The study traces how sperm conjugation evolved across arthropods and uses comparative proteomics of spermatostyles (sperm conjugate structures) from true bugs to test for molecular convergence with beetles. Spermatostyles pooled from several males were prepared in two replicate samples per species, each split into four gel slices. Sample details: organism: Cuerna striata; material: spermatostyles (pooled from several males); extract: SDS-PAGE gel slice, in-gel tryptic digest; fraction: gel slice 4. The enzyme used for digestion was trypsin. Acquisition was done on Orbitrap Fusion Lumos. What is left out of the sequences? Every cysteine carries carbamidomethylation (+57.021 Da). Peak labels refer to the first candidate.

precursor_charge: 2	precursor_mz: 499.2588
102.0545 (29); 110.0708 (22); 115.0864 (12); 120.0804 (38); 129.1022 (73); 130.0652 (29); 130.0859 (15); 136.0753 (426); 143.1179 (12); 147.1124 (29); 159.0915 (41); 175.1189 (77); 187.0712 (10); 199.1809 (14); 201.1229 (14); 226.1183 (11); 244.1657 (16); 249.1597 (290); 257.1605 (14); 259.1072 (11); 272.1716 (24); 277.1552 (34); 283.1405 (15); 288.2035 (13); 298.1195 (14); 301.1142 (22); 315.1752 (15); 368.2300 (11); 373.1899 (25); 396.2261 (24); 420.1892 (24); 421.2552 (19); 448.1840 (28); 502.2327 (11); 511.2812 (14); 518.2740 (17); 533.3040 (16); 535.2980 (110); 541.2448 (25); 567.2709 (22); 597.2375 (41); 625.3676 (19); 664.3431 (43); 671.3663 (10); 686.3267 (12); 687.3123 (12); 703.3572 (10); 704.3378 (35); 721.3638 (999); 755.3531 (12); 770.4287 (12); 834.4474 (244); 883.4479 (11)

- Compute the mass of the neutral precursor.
  996.503 Da, the result of (m/z minus 1.00728) times 2.

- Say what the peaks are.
  102.0545  immonium E
120.0804  immonium F
136.0753  immonium Y
175.1189  y1
187.0712  int GE
249.1597  a2
257.1605  y2-NH3
277.1552  b2
301.1142  int GEN
421.2552  y3
448.1840  int GENF
518.2740  y4-NH3
535.2980  y4
664.3431  y5
703.3572  y6-H2O
704.3378  y6-NH3
721.3638  y6
834.4474  y7

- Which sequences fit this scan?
  YLGENFVR (confidence 0.99)

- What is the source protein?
  kynurenine--oxoglutarate transaminase (g.38060, A0A1B6FZW8, Cuerna arida), residues 197 to 204; the same sequence is also encoded elsewhere (other genes: 1).